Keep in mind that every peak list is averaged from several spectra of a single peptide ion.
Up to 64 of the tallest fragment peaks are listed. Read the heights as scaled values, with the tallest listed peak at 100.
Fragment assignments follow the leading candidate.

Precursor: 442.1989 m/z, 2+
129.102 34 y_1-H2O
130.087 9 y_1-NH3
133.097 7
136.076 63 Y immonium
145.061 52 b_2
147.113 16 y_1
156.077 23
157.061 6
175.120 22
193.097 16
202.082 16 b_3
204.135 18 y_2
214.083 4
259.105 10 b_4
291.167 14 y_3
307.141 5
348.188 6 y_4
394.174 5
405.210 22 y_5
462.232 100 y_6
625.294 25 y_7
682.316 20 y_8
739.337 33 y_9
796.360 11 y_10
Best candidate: SGGGYGGGSGK, confident, 99%
Matched intensity: 84%
Bond coverage: 10 of 10
Protein match: Keratin, type I cytoskeletal 9 (KRT9, P35527)
Location: 609-619
Taxon: Homo sapiens

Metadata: Derived from Homo sapiens. Fragmentation: HCD.